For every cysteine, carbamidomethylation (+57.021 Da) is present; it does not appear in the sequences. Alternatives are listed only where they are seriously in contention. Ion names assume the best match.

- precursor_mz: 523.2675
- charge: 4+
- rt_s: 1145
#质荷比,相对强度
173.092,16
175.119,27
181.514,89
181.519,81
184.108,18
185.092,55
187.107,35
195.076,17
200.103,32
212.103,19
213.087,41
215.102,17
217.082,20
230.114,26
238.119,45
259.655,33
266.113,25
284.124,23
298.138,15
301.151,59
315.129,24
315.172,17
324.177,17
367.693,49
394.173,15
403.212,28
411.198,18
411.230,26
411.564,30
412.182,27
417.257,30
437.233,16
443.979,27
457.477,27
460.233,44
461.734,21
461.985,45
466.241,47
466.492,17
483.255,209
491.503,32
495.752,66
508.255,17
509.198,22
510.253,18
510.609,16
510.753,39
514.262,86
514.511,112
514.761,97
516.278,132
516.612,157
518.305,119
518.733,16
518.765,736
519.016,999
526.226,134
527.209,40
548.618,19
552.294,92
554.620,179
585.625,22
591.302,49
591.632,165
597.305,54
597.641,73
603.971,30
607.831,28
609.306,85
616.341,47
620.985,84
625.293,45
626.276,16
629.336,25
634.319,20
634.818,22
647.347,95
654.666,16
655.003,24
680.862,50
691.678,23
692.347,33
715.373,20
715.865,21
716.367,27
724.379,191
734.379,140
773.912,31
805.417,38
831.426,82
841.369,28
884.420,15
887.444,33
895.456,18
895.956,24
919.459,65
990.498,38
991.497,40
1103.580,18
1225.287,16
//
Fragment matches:
175.119 y1+
417.257 y3+
518.305 y4+
259.655 y4++
647.347 y5+
324.177 y5++
734.379 y6+
367.693 y6++
805.417 y7+
403.212 y7++
919.459 y8+
460.233 y8++
990.498 y9+
495.752 y9++
1103.580 y10+
552.294 y10++
616.341 y11++
411.230 y11+++
680.862 y12++
724.379 y13++
483.255 y13+++
773.912 y14++
516.278 y14+++
831.426 y15++
554.620 y15+++
895.456 y16++
597.305 y16+++
620.985 y17+++
654.666 y18+++
230.114 b2+
301.151 b3+
629.336 y5-H2O+
315.172 y5-H2O++
716.367 y6-H2O+
607.831 y11-NH3++
715.373 y13-H2O++
715.865 y13-NH3++
212.103 b2-H2O+
213.087 b2-NH3+
284.124 b3-NH3+
411.198 b4-H2O+
412.182 b4-NH3+
526.226 b5-H2O+
527.209 b5-NH3+
625.293 b6-H2O+
626.276 b6-NH3+
841.369 b8-H2O+
634.319 b12-H2O++
518.765 prec-H2O++++
519.016 prec-NH3++++
173.092 internal TA
187.107 internal VS
200.103 internal AQ
215.102 internal DV
217.082 internal SE
315.129 internal AQD
411.564 y11+++ M+1
516.612 y14+++ M+1
597.641 y16+++ M+1
634.818 b12-H2O++ M+1
655.003 y18+++ M+1
895.956 y16++ M+1
991.497 y9+ M+1
Peptide call: QTAQDVSEKLANASETNKR
Confidence in the match: secure, 99%
Modified residues: none | Formula: C84H144N28O34 | Monoisotopic mass: 2089.0400 Da | Precursor mass error: +0.4 ppm | Explained intensity: 77% | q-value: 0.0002

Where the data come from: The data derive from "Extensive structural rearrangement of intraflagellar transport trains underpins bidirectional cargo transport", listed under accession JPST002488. Sample organism: Chlamydomonas reinhardtii. Recorded for this sample: strain: CC-4422 (dhc1b-3, mt+); genotype: dhc1b-3 temperature-sensitive dynein-2 heavy chain mutant; material: cilia; treatment: 34 °C for 10 hours, in situ DSSO cross-linking; medium: Tris-acetate-phosphate (TAP); extract: DSSO cross-linked peptides, size exclusion chromatography fraction; fraction: SEC C4. enzyme=trypsin. Data acquired on Orbitrap Eclipse.